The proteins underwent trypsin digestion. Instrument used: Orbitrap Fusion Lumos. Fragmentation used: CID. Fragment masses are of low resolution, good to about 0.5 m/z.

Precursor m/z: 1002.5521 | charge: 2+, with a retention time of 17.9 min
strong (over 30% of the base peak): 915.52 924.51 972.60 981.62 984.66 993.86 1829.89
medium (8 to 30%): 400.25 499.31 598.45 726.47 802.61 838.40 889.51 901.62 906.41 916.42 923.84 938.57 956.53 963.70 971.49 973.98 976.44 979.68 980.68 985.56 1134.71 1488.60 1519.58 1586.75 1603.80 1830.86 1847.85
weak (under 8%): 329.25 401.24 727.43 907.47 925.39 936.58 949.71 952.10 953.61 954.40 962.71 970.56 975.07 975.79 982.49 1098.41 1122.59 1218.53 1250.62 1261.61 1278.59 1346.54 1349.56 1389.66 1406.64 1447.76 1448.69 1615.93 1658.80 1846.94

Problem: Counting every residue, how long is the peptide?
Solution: Its length is 16 residues.

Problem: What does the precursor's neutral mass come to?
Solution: Neutral mass = 2 × (m/z − 1.00728) = 2003.090 Da.

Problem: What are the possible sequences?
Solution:
#1 [TMT6plex]-VAVVQYSGTGQQRPER (0.99)

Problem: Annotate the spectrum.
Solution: 329.25 b1, 400.25 b2, 499.31 b3, 598.45 b4, 726.47 b5, 727.43 b5+i, 802.61 b13(2+), 838.40 y15(2+), 889.51 b6, 915.52 b15(2+), 953.61 y8-H2O, 971.49 y8, 976.44 b7, 993.86 parent-H2O(2+), 1098.41 y10-NH3, 1134.71 b9, 1261.61 y11-NH3, 1278.59 y11, 1389.66 y12-NH3, 1406.64 y12, 1447.76 b12, 1448.69 b12+i, 1488.60 y13-NH3, 1586.75 y14-H2O or b13-NH3, 1603.80 b13, 1658.80 y15-NH3, 1829.89 b15, 1830.86 b15+i

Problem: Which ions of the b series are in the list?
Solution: b1, b2, b3, b4, b5, b6, b7, b9, b12, b13 and b15.

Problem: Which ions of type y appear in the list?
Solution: y8, y11, y12 and y15.

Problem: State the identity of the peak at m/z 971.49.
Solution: That's y8 at m/z 971.49, in other words the last 8 residues (TGQQRPER), charge 1+.